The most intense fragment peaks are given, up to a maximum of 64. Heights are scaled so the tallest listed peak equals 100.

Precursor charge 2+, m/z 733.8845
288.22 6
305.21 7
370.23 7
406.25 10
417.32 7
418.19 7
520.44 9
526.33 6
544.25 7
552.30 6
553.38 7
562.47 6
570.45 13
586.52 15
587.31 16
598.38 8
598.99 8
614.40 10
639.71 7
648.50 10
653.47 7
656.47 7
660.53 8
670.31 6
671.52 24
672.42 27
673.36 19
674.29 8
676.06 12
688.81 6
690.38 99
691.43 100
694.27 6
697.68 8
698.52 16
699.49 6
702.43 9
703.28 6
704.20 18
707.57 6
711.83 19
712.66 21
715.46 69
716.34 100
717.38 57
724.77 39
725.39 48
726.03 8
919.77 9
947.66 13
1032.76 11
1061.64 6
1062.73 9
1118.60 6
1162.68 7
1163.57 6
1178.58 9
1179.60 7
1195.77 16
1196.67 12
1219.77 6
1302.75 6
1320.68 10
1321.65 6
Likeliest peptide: [+57.0215]-LTYIRNENTGTK - 0.80
Interpreted peaks: 305.21 = y(3); 406.25 = y(4); 520.44 = y(5); 919.77 = y(8); 1032.76 = y(9); 1195.77 = y(10); 598.38 = y(10)^2; 947.66 = b(7); 1061.64 = b(8); 1162.68 = b(9); 1219.77 = b(10); 1320.68 = b(11); 288.22 = y(3)-17; 417.32 = b(3)-18; 1302.75 = b(11)-18; 724.77 = p-18^2; 1163.57 = b(9) 13C; 1196.67 = y(10) 13C; 1321.65 = b(11) 13C

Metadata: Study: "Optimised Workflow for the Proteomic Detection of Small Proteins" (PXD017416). Source species: Bacillus subtilis subsp. subtilis str. 168. Experimental condition: strain: 168 trp+; material: cells; extract: Lys-C digest; method: LTQ Orbitrap Elite, CID. Fragment ions were generated by CID. Fragment tolerance: 0.5 m/z.